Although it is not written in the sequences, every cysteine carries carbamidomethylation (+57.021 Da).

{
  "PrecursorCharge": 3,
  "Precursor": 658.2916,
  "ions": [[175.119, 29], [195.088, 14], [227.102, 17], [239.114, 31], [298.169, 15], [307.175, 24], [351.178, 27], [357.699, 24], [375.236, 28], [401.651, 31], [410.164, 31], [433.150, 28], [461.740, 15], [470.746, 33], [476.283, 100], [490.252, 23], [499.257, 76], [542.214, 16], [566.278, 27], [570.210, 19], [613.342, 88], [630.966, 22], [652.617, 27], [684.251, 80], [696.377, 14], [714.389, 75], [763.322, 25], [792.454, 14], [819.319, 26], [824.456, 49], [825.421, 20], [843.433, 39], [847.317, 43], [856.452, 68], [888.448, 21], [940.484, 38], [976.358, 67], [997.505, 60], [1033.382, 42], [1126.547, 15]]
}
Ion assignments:
y10: 940.484
y10^2: 470.746
y11 +G: 997.505
y11^2: 499.257
y12 +E: 1126.547
b7: 847.317
b8 +E: 976.358
b9 +G: 1033.382
y10-18^2: 461.740
y11-18^2: 490.252
a7: 819.319
precursor-17^3: 652.617
Top hit: M(ox)EPQESEEGNVSAHGVLGS [0.60] / other [0.40]

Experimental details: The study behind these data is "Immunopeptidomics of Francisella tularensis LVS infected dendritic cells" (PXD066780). No digest: the peptides were measured without adding a protease. The mass spectrometer used for acquisition was Q Exactive.